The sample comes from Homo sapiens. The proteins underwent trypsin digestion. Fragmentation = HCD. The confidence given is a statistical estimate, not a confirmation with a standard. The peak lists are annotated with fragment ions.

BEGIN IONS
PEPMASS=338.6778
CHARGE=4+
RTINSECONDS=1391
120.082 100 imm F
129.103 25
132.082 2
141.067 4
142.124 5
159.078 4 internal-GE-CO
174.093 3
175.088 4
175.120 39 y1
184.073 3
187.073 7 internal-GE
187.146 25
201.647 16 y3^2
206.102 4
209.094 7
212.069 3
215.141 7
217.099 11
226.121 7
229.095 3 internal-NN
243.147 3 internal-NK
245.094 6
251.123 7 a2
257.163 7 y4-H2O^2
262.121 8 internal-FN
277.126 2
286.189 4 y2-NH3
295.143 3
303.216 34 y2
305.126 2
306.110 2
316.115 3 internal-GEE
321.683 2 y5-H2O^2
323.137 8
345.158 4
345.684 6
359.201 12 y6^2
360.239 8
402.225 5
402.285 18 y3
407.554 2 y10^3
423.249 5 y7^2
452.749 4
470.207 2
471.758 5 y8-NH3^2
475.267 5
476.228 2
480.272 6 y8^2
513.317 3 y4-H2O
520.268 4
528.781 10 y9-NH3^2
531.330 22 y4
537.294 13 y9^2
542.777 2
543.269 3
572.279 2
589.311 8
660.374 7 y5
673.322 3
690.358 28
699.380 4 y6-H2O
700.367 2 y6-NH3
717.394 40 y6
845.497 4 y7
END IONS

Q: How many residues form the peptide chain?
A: 11 residues in total.

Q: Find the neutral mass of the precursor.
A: With 1.00728 as the proton mass, (m/z − 1.00728) × 4 = 1350.682 Da.

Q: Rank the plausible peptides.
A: MFNNKGEEVKR
Posterior probability: 99%

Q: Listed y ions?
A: y1, y2, y3, y4, y5, y6, y7, y8, y9 and y10.

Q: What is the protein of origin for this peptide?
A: Protein OSCP1 (OSCP1, Q8WVF1), residues 218 to 228.

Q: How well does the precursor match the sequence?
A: The computed m/z is 338.6751; the error is therefore +7.9 ppm.

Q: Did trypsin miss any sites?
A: The count is 2, after K5 and K10.